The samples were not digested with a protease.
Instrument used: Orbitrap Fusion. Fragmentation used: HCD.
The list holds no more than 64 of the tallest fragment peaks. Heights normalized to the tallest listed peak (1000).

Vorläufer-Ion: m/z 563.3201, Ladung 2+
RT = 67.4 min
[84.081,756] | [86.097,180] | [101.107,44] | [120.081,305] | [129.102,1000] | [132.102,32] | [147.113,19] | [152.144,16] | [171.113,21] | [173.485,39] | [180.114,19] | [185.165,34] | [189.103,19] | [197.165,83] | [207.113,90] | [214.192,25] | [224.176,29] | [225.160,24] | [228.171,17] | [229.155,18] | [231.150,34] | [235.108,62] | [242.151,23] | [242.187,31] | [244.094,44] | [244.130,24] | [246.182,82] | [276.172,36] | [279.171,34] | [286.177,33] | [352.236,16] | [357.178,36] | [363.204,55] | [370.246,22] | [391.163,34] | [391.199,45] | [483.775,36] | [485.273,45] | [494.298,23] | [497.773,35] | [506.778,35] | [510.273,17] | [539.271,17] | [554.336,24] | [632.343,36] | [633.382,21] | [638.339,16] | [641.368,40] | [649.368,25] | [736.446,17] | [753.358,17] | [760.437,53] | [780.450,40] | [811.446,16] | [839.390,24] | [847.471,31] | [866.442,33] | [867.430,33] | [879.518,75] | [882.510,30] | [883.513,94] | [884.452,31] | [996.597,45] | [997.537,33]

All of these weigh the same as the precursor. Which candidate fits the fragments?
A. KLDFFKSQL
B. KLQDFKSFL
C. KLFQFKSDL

B, KLQDFKSFL.

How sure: secure, 99%
Marked peaks: immonium K-NH3 84.08, immonium L/I 86.10, a(1) 101.11, immonium F 120.08, y(1) 132.10, a(2) 214.19, b(2)-H2O 224.18, b(2)-NH3 225.16, b(2) 242.19, y(2) 279.17, b(3)-H2O 352.24, int. LQD 357.18, int. FKS 363.20, b(3) 370.25, int. QDF 391.16, int. DFK 391.20, b(4) 485.27, y(4) 494.30, b(8)^2 497.77, int. FKSF 510.27, b(5) 632.34, y(5) 641.37, b(6) 760.44, b(7) 847.47, y(7)-H2O 866.44, y(7)-NH3 867.43, y(7) 884.45, y(8) 997.54